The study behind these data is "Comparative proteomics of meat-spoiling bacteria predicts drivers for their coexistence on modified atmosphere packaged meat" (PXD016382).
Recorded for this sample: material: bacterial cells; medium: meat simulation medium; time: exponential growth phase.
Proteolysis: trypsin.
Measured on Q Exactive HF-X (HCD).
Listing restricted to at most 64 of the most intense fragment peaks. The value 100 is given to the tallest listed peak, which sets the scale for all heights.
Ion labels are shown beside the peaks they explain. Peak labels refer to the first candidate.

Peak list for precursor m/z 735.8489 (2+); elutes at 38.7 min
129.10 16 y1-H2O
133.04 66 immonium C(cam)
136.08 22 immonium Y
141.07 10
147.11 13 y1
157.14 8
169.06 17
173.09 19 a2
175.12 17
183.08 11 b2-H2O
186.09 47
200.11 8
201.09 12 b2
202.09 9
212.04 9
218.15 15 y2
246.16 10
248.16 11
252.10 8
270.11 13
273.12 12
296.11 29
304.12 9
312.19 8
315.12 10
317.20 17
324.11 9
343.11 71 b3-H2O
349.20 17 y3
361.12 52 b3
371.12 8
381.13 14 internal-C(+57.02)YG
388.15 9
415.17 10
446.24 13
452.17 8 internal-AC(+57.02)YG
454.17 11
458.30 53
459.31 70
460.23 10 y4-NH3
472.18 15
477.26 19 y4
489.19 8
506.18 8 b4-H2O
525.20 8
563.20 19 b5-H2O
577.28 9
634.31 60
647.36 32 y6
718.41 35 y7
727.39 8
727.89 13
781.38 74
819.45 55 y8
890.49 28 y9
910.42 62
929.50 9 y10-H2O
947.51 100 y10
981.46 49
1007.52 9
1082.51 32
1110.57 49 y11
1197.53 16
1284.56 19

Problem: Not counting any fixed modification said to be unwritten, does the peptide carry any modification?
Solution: Yes (carbamidomethylation on C3).

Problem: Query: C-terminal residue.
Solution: It is lysine (K).

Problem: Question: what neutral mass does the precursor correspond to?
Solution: 1469.683 Da, where the mass equals 2 times (m/z − 1.00728).

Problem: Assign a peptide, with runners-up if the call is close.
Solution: {"EAC(+57.02)YGATAGIQMAK": "firm, 99%"}
Likely co-fragmented peptide: ANSDTAEFGMEAAR [z=2] - 175.12: y1, 186.09: b2, 246.16: y2, 273.12: b3, 317.20: y3, 388.15: b4, 446.24: y4, 577.28: y5, 634.31: y6, 781.38: y7, 910.42: y8, 981.46: y9, 1082.51: y10, 1197.53: y11